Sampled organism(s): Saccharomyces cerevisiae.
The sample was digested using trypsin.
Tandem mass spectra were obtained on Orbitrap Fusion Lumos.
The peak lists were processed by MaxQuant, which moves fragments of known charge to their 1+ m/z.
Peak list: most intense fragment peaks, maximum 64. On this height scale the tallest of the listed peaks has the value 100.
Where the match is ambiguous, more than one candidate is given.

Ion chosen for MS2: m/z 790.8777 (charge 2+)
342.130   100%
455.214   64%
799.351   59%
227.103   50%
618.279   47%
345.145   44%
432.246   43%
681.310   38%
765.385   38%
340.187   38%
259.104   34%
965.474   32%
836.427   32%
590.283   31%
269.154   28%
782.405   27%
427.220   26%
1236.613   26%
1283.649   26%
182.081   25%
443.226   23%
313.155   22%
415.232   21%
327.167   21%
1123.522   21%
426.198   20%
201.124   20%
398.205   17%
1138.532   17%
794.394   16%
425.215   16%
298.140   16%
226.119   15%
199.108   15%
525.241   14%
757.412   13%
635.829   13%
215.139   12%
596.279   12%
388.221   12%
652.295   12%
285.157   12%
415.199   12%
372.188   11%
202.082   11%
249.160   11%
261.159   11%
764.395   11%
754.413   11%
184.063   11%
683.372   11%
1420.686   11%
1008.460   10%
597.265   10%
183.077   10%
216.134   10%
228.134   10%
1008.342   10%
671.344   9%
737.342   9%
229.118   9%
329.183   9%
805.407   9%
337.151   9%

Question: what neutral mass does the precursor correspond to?
1579.741 Da, which is the difference m/z − 1.00728 multiplied by 2.

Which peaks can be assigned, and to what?
182.081,y1 +Y
345.145,y2 +Y
799.351,y6
1138.532,y9 +PEI
202.082,b2 +SN
259.104,b3 +G
372.188,b4 +L
443.226,b5 +A
782.405,b8 +PEI
1123.522,b11 +PED
1236.613,b12 +L
425.215,b5-H2O
426.198,b5-NH3
652.295,b7-NH3
764.395,b8-H2O
765.385,b8-NH3
415.232,a5
754.413,a8
285.157,internal NGL
298.140,internal APE
340.187,internal PEI
342.130,internal PED
455.214,internal IPED
618.279,internal PEDLY
681.310,internal PEIPED

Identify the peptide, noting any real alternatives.
SNGLAPEIPEDLYY, 99%

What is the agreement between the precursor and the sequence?
Error +0.2 ppm vs. calculated m/z 790.8776.

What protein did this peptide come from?
Small ribosomal subunit protein uS15 (RPS13, P05756), residues 77 to 90.

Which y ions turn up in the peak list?
y1, y2, y6 and y9.